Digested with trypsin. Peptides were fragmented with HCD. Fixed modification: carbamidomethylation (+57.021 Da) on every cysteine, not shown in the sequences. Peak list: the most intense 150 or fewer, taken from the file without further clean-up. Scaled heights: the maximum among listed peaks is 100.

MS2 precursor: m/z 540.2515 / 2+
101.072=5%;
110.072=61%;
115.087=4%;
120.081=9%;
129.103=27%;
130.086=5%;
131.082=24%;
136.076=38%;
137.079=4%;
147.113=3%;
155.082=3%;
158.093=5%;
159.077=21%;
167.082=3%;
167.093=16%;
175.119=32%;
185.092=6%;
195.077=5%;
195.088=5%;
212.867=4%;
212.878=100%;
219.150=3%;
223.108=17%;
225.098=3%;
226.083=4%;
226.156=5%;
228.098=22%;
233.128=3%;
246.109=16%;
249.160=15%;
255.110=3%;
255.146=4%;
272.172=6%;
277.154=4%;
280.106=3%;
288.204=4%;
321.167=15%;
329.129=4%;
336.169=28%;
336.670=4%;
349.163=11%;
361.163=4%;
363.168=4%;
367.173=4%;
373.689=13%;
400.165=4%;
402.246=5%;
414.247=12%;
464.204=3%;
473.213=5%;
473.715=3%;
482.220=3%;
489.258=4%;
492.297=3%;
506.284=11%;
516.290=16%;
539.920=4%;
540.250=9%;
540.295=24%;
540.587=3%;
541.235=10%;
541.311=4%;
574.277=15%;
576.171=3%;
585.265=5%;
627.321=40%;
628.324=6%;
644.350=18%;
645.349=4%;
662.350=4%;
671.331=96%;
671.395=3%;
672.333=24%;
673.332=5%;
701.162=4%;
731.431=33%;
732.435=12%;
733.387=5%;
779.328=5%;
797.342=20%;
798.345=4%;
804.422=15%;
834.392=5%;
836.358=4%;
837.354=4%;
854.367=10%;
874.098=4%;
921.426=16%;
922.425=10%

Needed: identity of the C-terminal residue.
Arginine [R].

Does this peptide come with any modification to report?
No, there is none to report.

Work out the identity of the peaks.
- 671.33: y6
- 136.08: Imm-Y
- 175.12: y1
- 336.17: y6++
- 672.33: y6 iso1
- 131.08: a2
- 228.10: b3-H2O
- 159.08: b2
- 921.43: y8
- 246.11: b3
- 574.28: y5
- 414.25: y4
- 922.43: y8 iso1
- 540.25: precursor++
- 272.17: y2
- 158.09: y1-NH3
- 834.39: y7
- 673.33: y6 iso2
- 400.17: int(PCAA)
- 329.13: int(PCA)
- 255.15: y2-NH3
- 137.08: Imm-Y iso1
- 336.67: y6++ iso1

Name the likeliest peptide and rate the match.
SASYPCAAPR
Conf.: 99%

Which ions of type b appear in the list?
b2 and b3.

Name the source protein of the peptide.
Autophagy-related protein 9A (ATG9A, Q7Z3C6, Homo sapiens), residues 759 to 768.

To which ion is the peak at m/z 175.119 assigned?
m/z 175.119 is labelled y1, which refers to the last residue (R), charge 1+.